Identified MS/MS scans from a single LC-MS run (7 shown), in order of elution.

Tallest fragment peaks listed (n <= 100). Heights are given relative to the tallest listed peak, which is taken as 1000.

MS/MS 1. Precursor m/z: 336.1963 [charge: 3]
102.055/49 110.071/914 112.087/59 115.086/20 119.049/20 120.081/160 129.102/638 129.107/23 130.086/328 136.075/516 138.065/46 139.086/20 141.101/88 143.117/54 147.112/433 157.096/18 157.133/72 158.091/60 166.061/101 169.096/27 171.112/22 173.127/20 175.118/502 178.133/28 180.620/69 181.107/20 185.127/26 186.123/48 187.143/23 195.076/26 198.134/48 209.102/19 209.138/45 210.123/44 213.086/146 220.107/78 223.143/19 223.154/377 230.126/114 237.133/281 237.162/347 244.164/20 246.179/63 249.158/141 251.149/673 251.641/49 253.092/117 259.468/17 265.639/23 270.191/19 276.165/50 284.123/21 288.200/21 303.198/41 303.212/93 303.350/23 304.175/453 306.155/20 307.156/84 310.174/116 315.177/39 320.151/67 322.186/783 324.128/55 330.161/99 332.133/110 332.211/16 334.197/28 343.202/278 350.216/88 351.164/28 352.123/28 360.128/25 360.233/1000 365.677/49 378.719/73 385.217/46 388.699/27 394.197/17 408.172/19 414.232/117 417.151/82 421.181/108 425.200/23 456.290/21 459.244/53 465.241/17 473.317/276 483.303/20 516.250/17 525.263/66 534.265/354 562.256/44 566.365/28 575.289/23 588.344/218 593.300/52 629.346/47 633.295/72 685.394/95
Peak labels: y1 = 175.118 | y2 = 303.212 | y3 = 360.233 | y3²⁺ = 180.620 | y4 = 473.317 | y4²⁺ = 237.162 | y5 = 588.344 | y6 = 685.394 | y6²⁺ = 343.202 | y7²⁺ = 378.719 | b2 = 251.149 | b3 = 322.186 | b4²⁺ = 210.123 | b5 = 534.265 | y1-NH3 = 158.091 | y4-NH3 = 456.290 | y6-H2O²⁺ = 334.197 | b3-H2O = 304.175 | b5-H2O = 516.250 | a2 = 223.154 | AP-CO internal = 141.101 | LG-CO internal = 143.117 | LA-CO internal = 157.133 | AP internal = 169.096 | LG internal = 171.112 | LA internal = 185.127 | GK internal = 186.123 | PD internal = 213.086 | APD internal = 284.123 | DLGK internal = 414.232 | imm H = 110.071 | imm R-NH3 = 112.087
Candidate sequences:
- HLAPDLGKR, probability 0.90
Theoretical neutral mass: 1005.5720 Da
Bonds covered: 7 of 8
Order not fixed by the main ion series: H1-L2

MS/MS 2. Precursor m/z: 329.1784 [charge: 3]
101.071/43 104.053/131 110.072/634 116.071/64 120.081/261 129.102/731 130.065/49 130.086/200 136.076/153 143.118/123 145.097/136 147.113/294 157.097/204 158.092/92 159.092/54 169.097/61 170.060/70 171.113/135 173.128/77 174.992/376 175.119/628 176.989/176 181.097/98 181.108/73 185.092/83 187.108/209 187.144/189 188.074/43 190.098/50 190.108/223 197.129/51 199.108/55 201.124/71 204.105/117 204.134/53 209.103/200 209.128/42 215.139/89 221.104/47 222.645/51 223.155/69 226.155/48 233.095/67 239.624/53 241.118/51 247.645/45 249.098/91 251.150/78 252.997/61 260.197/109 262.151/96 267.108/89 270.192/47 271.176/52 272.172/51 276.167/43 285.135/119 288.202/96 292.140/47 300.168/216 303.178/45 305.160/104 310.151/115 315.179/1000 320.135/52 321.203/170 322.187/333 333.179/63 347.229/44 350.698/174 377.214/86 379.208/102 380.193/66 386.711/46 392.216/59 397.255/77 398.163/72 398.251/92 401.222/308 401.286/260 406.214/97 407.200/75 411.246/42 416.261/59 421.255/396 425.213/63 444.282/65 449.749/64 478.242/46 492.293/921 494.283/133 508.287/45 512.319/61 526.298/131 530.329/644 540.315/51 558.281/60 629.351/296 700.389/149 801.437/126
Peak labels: y1 = 175.119 | y2 = 322.187 | y3 = 421.255 | y4 = 492.293 | y5 = 629.351 | y5²⁺ = 315.179 | y6 = 700.389 | y6²⁺ = 350.698 | y7 = 801.437 | y7²⁺ = 401.222 | y8²⁺ = 449.749 | y8³⁺ = 300.168 | b2 = 185.092 | y1-NH3 = 158.092 | y2-NH3 = 305.160 | y7-H2O²⁺ = 392.216 | a2 = 157.097 | AV-CO internal = 143.118 | AV internal = 171.113 | PT-H2O internal = 181.097 | AH-CO internal = 181.108 | PT internal = 199.108 | AH internal = 209.103 | TAH-H2O internal = 292.140 | TAH internal = 310.151 | AHAV internal = 379.208 | PTAH internal = 407.200 | PTAHA internal = 478.242 | imm H = 110.072 | imm F = 120.081
Candidate sequences:
- SPTAHAVFR, probability 0.99
Theoretical neutral mass: 984.5141 Da
Bonds covered: 8 of 8
Order not fixed by the main ion series: none

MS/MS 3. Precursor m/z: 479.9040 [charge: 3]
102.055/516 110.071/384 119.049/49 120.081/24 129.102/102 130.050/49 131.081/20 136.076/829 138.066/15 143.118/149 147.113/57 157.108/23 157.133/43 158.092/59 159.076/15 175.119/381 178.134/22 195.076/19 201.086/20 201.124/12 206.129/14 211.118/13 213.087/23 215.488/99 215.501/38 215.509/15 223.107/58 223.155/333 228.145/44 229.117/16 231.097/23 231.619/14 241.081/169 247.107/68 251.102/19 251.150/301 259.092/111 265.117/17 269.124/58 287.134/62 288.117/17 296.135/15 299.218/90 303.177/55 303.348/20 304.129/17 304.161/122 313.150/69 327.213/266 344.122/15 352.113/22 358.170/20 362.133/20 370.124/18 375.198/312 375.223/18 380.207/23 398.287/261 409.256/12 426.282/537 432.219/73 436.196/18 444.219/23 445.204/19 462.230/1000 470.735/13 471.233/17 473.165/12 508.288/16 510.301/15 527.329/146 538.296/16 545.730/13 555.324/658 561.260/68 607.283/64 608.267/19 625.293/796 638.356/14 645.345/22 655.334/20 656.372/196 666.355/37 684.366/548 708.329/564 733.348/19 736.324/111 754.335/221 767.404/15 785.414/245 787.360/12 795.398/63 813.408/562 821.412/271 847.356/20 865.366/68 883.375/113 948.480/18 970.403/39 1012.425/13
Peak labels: y1 = 175.119 | y2 = 304.161 | y3 = 375.198 | y4 = 462.230 | y4²⁺ = 231.619 | y5 = 625.293 | y5²⁺ = 313.150 | y6 = 754.335 | y7 = 883.375 | y8 = 1012.425 | b2 = 228.145 | b3 = 327.213 | b4 = 426.282 | b5 = 555.324 | b6 = 684.366 | b7 = 813.408 | y1-H2O = 157.108 | y1-NH3 = 158.092 | y2-NH3 = 287.134 | y3-NH3 = 358.170 | y4-H2O = 444.219 | y4-NH3 = 445.204 | y4-NH3²⁺ = 223.107 | y5-H2O = 607.283 | y5-NH3 = 608.267 | y6-H2O = 736.324 | y7-H2O = 865.366 | b2-NH3 = 211.118 | b4-NH3 = 409.256 | b5-NH3 = 538.296 | b6-H2O = 666.355 | b7-H2O = 795.398 | a3 = 299.218 | a4 = 398.287 | a5 = 527.329 | a6 = 656.372 | a7 = 785.414 | SA-CO internal = 131.081 | SA internal = 159.076 | AE internal = 201.086 | VE-CO internal = 201.124 | VE internal = 229.117 | EE-CO internal = 231.097 | EE-H2O internal = 241.081 | YS internal = 251.102 | EE internal = 259.092 | SAE internal = 288.117 | imm E = 102.055 | imm Y = 136.076
Candidate sequences:
- RAVVEEEYSAER, probability 0.99
Theoretical neutral mass: 1436.6896 Da
Bonds covered: 10 of 11
Order not fixed by the main ion series: R1-A2

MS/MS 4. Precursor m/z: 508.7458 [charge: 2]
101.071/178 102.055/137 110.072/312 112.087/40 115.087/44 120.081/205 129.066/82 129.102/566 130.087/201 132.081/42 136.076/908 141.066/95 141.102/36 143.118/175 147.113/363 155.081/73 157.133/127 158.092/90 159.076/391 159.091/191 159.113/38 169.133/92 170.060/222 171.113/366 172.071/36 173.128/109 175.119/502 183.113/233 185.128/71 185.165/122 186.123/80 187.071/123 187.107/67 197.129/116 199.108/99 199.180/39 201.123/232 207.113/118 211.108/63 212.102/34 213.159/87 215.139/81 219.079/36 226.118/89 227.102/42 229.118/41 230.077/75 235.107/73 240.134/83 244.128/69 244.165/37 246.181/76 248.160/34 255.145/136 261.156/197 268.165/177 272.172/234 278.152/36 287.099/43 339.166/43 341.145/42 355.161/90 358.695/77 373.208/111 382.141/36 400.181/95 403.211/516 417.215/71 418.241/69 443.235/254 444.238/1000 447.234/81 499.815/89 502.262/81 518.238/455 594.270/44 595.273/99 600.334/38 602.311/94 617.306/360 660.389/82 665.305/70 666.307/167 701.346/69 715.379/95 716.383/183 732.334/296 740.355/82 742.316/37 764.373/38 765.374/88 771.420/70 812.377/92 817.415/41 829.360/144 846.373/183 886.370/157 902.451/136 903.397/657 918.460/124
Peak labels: y1 = 175.119 | y2 = 272.172 | y3 = 403.211 | y4 = 518.238 | y5 = 617.306 | y6 = 732.334 | y7 = 846.373 | y8 = 903.397 | b2 = 171.113 | b4 = 400.181 | y1-NH3 = 158.092 | y2-NH3 = 255.145 | y8-NH3 = 886.370 | a2 = 143.118 | GND internal = 287.099 | imm R-NH3 = 112.087
Candidate sequences:
- LGNDVDMPR, probability 0.99
Theoretical neutral mass: 1015.4757 Da
Bonds covered: 8 of 8
Order not fixed by the main ion series: none

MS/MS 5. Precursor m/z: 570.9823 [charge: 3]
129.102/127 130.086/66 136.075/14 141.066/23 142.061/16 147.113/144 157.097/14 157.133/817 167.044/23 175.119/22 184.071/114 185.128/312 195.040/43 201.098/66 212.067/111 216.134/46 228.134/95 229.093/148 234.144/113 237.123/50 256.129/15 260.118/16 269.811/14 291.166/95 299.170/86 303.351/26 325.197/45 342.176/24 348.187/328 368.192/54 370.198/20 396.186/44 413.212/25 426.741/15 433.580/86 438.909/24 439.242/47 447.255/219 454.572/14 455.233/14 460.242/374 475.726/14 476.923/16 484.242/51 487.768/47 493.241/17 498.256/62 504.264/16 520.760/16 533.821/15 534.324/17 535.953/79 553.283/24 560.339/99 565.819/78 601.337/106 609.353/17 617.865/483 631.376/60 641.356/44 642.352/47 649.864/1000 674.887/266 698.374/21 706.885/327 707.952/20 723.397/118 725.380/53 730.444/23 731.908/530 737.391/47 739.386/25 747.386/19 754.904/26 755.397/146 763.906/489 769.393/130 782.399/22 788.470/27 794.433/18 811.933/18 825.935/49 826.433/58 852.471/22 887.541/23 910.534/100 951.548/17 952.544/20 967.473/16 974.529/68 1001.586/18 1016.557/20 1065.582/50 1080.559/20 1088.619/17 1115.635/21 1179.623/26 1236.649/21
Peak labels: y1 = 147.113 | y2 = 234.144 | y3 = 291.166 | y4 = 348.187 | y5 = 447.255 | y6 = 560.339 | y7 = 631.376 | y8 = 730.444 | y9²⁺ = 439.242 | y10 = 974.529 | y10²⁺ = 487.768 | y11²⁺ = 565.819 | y12²⁺ = 601.337 | y13²⁺ = 649.864 | y14²⁺ = 706.885 | y15²⁺ = 763.906 | b2 = 185.128 | b3 = 299.170 | b4 = 413.212 | b10 = 1080.559 | y1-H2O = 129.102 | y1-NH3 = 130.086 | y2-H2O = 216.134 | y10-CH4SO = 910.534 | y11-CH4SO²⁺ = 533.821 | y13-CH4SO²⁺ = 617.865 | y13-NH3²⁺ = 641.356 | y14-CH4SO²⁺ = 674.887 | y14-NH3²⁺ = 698.374 | y15-CH4SO²⁺ = 731.908 | y15-H2O²⁺ = 754.904 | y15-NH3²⁺ = 755.397 | y16-NH3²⁺ = 811.933 | b4-NH3 = 396.186 | b5-NH3 = 493.241 | b10-CH4SO = 1016.557 | a2 = 157.133 | VG internal = 157.097 | NN-CO internal = 201.098 | LN internal = 228.134 | NN internal = 229.093 | PAR internal = 325.197 | LNN internal = 342.176 | y11-CH4SO²⁺ iso1 = 534.324
Candidate sequences:
- ALNNPARPM(+15.99)VAIVGGSK, probability 0.99
Theoretical neutral mass: 1709.9247 Da
Bonds covered: 15 of 16
Order not fixed by the main ion series: A1-L2

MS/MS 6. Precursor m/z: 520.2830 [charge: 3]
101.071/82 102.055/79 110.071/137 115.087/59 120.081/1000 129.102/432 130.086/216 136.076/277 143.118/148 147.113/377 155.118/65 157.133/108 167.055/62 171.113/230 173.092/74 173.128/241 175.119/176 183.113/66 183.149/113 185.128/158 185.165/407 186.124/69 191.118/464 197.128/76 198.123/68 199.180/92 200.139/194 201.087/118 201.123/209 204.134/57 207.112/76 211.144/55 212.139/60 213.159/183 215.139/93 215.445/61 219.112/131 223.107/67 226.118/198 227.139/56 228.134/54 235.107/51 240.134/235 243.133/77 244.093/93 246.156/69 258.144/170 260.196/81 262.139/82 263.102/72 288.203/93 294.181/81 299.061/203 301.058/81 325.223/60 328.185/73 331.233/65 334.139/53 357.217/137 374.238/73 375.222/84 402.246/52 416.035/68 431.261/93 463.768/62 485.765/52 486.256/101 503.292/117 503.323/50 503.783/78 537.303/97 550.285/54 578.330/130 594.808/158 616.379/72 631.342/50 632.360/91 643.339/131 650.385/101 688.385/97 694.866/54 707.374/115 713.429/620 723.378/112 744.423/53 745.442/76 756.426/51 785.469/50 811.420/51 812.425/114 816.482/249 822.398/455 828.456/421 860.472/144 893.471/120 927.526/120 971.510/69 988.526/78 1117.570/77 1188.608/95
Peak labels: y1 = 147.113 | y2 = 262.139 | y3 = 375.222 | y4 = 503.323 | y5 = 632.360 | y6 = 745.442 | y7 = 860.472 | y8 = 988.526 | y9 = 1117.570 | y10 = 1188.608 | y10²⁺ = 594.808 | y12²⁺ = 694.866 | y13²⁺ = 723.378 | b2 = 171.113 | b3 = 258.144 | y1-H2O = 129.102 | y1-NH3 = 130.086 | y8-NH3 = 971.510 | y8-H2O²⁺ = 485.765 | y8-NH3²⁺ = 486.256 | y9-H2O²⁺ = 550.285 | b3-H2O = 240.134 | a2 = 143.118 | imm Q = 101.071 | imm E = 102.055
Candidate sequences:
- LGSLAEQDIEKLDK, probability 0.99
Theoretical neutral mass: 1557.8250 Da
Bonds covered: 13 of 13
Order not fixed by the main ion series: none

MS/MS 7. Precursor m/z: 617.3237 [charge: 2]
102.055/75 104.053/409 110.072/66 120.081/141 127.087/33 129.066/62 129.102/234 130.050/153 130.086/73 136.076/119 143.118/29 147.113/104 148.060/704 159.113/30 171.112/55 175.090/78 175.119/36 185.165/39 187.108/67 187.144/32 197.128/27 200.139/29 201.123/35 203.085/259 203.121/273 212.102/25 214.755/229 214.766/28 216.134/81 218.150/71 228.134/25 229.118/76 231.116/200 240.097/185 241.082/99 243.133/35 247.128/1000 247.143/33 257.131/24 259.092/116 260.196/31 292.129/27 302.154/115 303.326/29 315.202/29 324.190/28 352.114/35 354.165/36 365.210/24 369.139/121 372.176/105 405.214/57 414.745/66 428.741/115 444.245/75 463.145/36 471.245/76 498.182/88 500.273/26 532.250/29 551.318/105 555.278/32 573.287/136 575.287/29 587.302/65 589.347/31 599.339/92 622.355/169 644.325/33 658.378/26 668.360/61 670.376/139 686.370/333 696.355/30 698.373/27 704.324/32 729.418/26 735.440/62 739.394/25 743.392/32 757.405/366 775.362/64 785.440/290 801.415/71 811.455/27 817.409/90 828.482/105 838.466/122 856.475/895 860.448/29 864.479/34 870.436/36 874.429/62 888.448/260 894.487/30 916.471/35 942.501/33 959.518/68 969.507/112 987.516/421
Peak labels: y1 = 148.060 | y2 = 247.128 | b2 = 187.108 | b3 = 315.202 | b4 = 444.245 | b5 = 573.287 | b6 = 686.370 | b7 = 785.440 | b8 = 856.475 | b8²⁺ = 428.741 | b9 = 987.516 | y1-H2O = 130.050 | y2-H2O = 229.118 | b5-H2O = 555.278 | b6-H2O = 668.360 | b8-H2O = 838.466 | b9-H2O = 969.507 | a2 = 159.113 | a6 = 658.378 | a8 = 828.482 | a9 = 959.518 | VA-CO internal = 143.118 | VA internal = 171.112 | AM-CO internal = 175.090 | AM internal = 203.085 | MV-CO internal = 203.121 | SK internal = 216.134 | MV internal = 231.116 | EE-H2O internal = 241.082 | EL internal = 243.133 | EE internal = 259.092 | VAM internal = 302.154 | EEL-H2O internal = 354.165 | EEL internal = 372.176 | EELV internal = 471.245 | KEEL internal = 500.273 | imm E = 102.055 | imm M = 104.053
Candidate sequences:
- VSKEELVAMVE, probability 0.99
Theoretical neutral mass: 1232.6322 Da
Bonds covered: 9 of 10
Order not fixed by the main ion series: V1-S2

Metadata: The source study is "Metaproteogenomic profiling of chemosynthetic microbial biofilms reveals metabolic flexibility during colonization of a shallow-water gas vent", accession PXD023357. Sample details: organism: microbial mat metagenome (Epsilon- and Gammaproteobacteria); material: filamentous microbial biofilm; setting: shallow-water marine gas vent, about 3 m depth; extract: total protein, Laemmli buffer and urea, in-gel trypsin digest; method: label-free nanoLC-MS/MS, C18, Q Exactive HF, data-dependent acquisition. Enzyme used for proteolysis: trypsin.